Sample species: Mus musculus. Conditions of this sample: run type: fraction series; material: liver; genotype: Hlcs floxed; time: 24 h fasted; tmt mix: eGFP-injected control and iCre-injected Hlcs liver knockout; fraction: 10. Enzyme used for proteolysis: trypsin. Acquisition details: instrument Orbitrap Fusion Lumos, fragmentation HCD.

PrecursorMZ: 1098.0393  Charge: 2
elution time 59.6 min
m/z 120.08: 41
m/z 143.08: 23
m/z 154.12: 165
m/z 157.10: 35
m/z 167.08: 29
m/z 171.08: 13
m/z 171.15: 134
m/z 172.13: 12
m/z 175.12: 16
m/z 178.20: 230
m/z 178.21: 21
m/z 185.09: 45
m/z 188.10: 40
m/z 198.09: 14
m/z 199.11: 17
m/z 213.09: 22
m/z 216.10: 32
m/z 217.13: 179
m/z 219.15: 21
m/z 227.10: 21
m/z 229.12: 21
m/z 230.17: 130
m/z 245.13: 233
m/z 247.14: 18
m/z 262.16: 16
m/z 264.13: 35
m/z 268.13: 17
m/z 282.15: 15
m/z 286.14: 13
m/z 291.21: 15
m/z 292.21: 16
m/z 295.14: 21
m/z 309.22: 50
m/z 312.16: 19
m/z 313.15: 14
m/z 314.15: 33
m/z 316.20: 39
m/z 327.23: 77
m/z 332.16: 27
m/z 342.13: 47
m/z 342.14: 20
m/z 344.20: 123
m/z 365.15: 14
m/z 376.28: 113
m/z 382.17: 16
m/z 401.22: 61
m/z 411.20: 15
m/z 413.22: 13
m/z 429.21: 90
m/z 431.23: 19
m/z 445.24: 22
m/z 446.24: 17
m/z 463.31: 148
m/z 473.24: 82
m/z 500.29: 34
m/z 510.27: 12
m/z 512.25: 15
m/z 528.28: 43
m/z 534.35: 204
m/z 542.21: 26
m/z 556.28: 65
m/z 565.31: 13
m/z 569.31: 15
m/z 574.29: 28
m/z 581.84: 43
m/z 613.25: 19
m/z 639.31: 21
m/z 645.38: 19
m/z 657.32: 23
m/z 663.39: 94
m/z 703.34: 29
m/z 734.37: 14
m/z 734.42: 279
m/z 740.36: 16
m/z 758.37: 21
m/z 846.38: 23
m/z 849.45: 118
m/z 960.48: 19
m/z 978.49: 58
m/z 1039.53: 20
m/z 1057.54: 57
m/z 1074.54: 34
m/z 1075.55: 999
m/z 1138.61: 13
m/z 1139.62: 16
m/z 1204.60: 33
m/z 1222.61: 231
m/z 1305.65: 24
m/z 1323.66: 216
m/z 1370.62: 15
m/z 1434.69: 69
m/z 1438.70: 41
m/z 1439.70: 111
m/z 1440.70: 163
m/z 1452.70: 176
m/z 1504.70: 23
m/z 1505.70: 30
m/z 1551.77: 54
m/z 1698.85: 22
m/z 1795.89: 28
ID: NTPSPFVETFPEDAEASK(+229.16) [secure]
Chemical formula: C95[13C]4H148N21[15N]O34
Theoretical neutral mass: 2194.0633 Da
Explained intensity: 71%
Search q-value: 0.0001
Source protein: Glutamate--cysteine ligase catalytic subunit (Gclc, P97494)
Protein positions: 212-229
Species: Mus musculus
Observed mass: 2194.064 Da
Order taken from the database: N1-T2
Ions assigned: y1+ at 376.28 | y2+ at 463.31 | y3+ at 534.35 | y4+ at 663.39 | y5+ at 734.42 | y6+ at 849.45 | y7+ at 978.49 | y8+ at 1075.55 | y9+ at 1222.61 | y10+ at 1323.66 | y11+ at 1452.70 | y12+ at 1551.77 | y13+ at 1698.85 | y14+ at 1795.89 | b2+ at 216.10 | b3+ at 313.15 | y4-H2O+ at 645.38 | y7-H2O+ at 960.48 | y8-H2O+ at 1057.54 | y9-H2O+ at 1204.60 | y10-H2O+ at 1305.65 | y11-H2O+ at 1434.69 | b2-H2O+ at 198.09 | b3-H2O+ at 295.14 | b4-H2O+ at 382.17 | a2+ at 188.10 | internal-PS-CO at 157.10 | internal-PS-H2O at 167.08 | internal-PS at 185.09 | internal-TP at 199.11 | internal-PF-CO at 217.13 | internal-FV-CO at 219.15 | internal-PE at 227.10 | internal-VE at 229.12 | internal-PF at 245.13 | internal-FV at 247.14 | internal-PSP-H2O at 264.13 | internal-TPS-H2O at 268.13 | internal-PSP at 282.15 | internal-TPS at 286.14 | internal-SPF-H2O at 314.15 | internal-SPF at 332.16 | internal-PED at 342.13 | internal-PFV at 344.20 | internal-PSPF at 429.21 | internal-SPFV at 431.23 | internal-PFVE at 473.24 | internal-PSPFV at 528.28 | internal-PEDAE at 542.21 | internal-PFVET at 574.29 | internal-PEDAEA at 613.25 | internal-PSPFVE at 657.32 | imm(F) at 120.08 | intact tag at 230.17